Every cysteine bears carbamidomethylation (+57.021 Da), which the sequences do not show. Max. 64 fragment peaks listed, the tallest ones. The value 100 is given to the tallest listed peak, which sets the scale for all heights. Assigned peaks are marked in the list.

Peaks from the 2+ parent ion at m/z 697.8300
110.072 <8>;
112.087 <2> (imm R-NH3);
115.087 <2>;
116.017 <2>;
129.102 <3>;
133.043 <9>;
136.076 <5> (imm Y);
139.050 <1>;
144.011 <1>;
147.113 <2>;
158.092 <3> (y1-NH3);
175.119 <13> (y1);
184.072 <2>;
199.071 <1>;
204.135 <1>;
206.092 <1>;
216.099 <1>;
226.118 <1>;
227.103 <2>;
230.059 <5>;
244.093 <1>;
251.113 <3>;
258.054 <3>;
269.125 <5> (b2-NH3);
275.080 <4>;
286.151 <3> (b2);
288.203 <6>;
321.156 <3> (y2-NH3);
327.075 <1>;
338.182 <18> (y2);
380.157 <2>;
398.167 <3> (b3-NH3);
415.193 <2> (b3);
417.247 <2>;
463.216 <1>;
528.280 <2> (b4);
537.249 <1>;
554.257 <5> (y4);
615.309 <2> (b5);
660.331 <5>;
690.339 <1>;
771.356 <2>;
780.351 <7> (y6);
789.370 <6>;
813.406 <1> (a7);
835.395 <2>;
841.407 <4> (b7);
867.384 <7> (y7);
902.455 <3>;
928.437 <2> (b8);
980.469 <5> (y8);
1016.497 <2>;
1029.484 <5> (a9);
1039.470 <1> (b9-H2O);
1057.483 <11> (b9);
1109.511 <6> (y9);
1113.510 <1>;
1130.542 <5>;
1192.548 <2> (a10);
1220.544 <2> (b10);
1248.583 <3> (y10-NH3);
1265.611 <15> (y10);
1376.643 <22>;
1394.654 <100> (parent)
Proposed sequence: EREISPESEYR, very strong, 99%
PTMs: none
Calculated monoisotopic mass: 1393.6474 Da
Matched intensity: 67%
Bonds covered: 9 of 10
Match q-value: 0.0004
Precursor neutral mass: 1393.645 Da
Order not fixed by the main ion series: P6-E7

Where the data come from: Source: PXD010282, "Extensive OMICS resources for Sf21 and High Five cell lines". The study's record names Spodoptera frugiperda and Trichoplusia ni. The sample: strain: Sf21; material: cells; extract: tryptic peptides, high pH reversed-phase prefractionated; method: MaxQuant Andromeda peak list, HCD FTMS. For digestion, trypsin was used. Where isotope peaks gave a fragment's charge, it was converted to its singly charged m/z.